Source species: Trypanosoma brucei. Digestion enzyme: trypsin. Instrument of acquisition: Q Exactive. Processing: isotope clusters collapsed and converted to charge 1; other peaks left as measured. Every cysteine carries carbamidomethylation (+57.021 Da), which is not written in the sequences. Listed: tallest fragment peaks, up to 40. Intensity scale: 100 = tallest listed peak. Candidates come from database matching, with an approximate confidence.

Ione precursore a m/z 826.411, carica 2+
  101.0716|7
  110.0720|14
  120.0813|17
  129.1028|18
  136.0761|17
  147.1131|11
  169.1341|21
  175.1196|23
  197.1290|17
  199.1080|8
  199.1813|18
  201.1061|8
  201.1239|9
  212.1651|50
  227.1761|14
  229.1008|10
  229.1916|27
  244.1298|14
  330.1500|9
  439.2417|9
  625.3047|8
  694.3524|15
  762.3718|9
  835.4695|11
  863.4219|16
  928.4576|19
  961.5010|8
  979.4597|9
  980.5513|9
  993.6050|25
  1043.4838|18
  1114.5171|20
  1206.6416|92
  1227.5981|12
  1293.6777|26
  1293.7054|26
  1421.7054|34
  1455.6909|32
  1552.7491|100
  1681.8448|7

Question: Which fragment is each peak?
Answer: y1 +R at 175.1196 | y6 at 694.3524 | y8 +SF at 928.4576 | y9 +D at 1043.4838 | y10 +A at 1114.5171 | y11 +L at 1227.5981 | y13 +PM at 1455.6909 | y14 +P at 1552.7491 | b2 +VP at 197.1290 | a2 at 169.1341 | int. PPML at 439.2417 | int. PPMLAD at 625.3047 | imm(F) at 120.0813

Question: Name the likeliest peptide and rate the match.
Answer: VPPMLADSFPTSFSR
Certainty: confident

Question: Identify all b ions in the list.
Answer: b2.